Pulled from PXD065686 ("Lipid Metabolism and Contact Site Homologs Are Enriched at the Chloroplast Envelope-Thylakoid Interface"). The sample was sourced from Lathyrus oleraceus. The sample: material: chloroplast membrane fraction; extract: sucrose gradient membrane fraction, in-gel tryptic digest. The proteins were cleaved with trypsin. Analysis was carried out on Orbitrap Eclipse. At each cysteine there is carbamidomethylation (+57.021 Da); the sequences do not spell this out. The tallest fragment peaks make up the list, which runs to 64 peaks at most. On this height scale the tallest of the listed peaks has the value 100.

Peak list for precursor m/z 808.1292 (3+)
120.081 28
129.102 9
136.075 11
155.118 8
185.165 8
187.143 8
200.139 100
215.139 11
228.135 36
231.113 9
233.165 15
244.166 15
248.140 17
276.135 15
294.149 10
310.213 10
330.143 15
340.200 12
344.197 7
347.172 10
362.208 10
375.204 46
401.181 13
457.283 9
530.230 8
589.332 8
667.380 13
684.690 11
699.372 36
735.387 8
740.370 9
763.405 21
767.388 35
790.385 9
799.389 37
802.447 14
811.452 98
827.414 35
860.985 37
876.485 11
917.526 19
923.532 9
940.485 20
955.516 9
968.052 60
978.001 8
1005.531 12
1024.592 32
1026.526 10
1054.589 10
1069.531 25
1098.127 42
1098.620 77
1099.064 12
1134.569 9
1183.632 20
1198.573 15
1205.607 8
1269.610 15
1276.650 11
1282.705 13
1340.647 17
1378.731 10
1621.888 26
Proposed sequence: NIFITLVPNKVEVQKPQETPK
Assignment confidence: 0.99
Elemental formula: C111H184N28O32 | Monoisotopic mass: 2421.3631 Da | Precursor mass error: +1.1 ppm | Bonds covered: 12 of 20 | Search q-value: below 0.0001 | Source protein: Translation initiation factor IF-3 (KIW84_040294, A0A9D5APJ7) | Residues: 228-248 | Taxon: Pisum sativum
Marked peaks:
- 244.166: y2
- 699.372: y6
- 955.516: y8
- 1054.589: y9
- 1183.632: y10
- 1282.705: y11
- 1621.888: y14
- 811.452: y14^2
- 860.985: y15^2
- 917.526: y16^2
- 968.052: y17^2
- 1024.592: y18^2
- 1098.127: y19^2
- 228.135: b2
- 375.204: b3
- 589.332: b5
- 129.102: y1-H2O
- 200.139: a2
- 802.447: prec-NH3^3
- 187.143: IT-CO internal
- 215.139: IT internal
- 310.213: LVP internal
- 340.200: PNK internal
- 344.197: FIT-H2O internal
- 362.208: FIT internal
- 667.380: PNKVEV internal
- 120.081: imm(F)
- 1098.620: y19^2+i